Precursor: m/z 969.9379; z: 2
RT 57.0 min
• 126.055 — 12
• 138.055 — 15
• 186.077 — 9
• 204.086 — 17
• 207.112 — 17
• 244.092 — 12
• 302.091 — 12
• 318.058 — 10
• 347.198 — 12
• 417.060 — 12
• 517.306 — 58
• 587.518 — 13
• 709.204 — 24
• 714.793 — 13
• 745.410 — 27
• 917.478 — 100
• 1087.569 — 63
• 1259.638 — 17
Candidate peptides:
1. SFQDSDGDGIGDLN(deam)GITAR	90%
Formula: C79H123N23O34; Calculated mass: 1937.8603 Da; Precursor mass error: +0.5 ppm; Precursor neutral mass: 1937.861 Da; Order not shown by the fragments: S1-D6, G7-D8, G9-I10, G11-D12, L13-N14, G15-I16, T17-R19
Peak labels: 207.112 -> a(2) | 244.092 -> int QD | 347.198 -> y(3) | 517.306 -> y(5) | 745.410 -> y(7) | 917.478 -> y(9) | 1087.569 -> y(11) | 1259.638 -> y(13)

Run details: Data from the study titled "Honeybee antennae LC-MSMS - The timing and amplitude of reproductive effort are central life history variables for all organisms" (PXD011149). Origin (species): Apis mellifera. The enzyme used for digestion was trypsin. Measurements were performed with Q Exactive as the instrument.